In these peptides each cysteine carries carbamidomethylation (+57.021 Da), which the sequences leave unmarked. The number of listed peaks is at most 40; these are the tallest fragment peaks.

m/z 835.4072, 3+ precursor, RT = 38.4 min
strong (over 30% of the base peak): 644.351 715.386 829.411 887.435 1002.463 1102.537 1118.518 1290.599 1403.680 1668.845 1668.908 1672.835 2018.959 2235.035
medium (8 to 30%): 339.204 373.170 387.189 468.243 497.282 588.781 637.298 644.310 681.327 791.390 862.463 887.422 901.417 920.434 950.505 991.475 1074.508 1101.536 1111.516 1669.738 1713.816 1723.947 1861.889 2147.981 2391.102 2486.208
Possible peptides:
1. LGVSEGTFEANANLVDGDAFGGHVK	0.50
2. IGVSEGTFEANANLVDGDAFGGHVK	0.50
The I/L forms fit the peaks equally well.
Peak annotations, taking the likeliest candidate: b4-H2O (339.204); internal-GVSE (373.170); b5-H2O (468.243); y5 (497.282); y6 (644.351); y7 (715.386); b8 (791.390); parent-H2O 3+ (829.411); y9 (887.435); b9 (920.434); b10 (991.475); y10 (1002.463); y21 2+ (1074.508); y11 (1101.536); y11 isotope (1102.537); b13 (1290.599); b14 (1403.680); y17 (1713.816); y20 (2018.959); y21 (2147.981); y22 (2235.035); y24 (2391.102)

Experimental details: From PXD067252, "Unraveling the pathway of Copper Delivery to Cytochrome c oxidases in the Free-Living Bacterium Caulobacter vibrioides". This sample is of Caulobacter vibrioides NA1000 origin. Proteins were cut into peptides with trypsin. The instrument used was timsTOF Pro.